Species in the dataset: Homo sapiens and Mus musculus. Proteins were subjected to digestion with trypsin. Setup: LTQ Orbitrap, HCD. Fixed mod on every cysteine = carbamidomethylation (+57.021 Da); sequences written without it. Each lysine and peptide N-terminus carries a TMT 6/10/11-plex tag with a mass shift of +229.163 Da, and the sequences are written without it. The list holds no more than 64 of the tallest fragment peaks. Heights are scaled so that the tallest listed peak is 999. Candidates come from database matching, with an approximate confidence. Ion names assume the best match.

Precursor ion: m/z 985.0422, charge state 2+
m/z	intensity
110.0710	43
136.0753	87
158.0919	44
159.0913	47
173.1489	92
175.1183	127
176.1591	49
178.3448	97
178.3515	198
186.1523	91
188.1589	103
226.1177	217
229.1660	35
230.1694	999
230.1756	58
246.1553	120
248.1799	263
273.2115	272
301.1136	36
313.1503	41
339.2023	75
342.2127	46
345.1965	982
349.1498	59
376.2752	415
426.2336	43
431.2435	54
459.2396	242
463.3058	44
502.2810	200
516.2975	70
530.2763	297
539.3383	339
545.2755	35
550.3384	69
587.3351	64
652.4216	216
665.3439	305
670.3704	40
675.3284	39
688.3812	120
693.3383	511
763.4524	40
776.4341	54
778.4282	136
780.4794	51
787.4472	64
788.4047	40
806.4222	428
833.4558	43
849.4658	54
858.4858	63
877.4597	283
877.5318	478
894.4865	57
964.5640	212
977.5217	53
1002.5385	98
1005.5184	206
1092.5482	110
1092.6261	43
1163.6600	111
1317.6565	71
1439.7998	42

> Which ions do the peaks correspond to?
376.2752 [y1], 539.3383 [y2], 652.4216 [y3], 780.4794 [y4], 877.5318 [y5], 964.5640 [y6], 1092.6261 [y7], 1163.6600 [y8], 1439.7998 [y10], 345.1965 [b1], 459.2396 [b2], 530.2763 [b3], 693.3383 [b4], 806.4222 [b5], 877.4597 [b6], 1005.5184 [b7], 1092.5482 [b8], 1317.6565 [b10], 763.4524 [y4-NH3], 675.3284 [b4-H2O], 788.4047 [b5-H2O], 431.2435 [a2], 502.2810 [a3], 665.3439 [a4], 778.4282 [a5], 849.4658 [a6], 977.5217 [a7], 226.1177 [internal-PQ], 313.1503 [internal-QSP], 339.2023 [internal-PQL], 349.1498 [internal-NAY], 426.2336 [internal-SPQL], 136.0753 [immonium Y], 230.1694 [whole tag]

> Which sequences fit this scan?
N(deam)NAYLAQSPQLYK (prob. 98%)

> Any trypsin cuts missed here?
Zero missed sites.

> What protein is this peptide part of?
Aspartate--tRNA ligase, cytoplasmic (DARS1, P14868, Homo sapiens), residues 242 to 254 (shared; other genes: 1).

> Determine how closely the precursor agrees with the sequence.
The deviation from the calculated m/z of 985.0434 is -1.2 ppm.

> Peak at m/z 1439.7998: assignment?
The ion observed at m/z 1439.7998 is y10. It represents the last 10 residues (YLAQSPQLYK), charge 1+.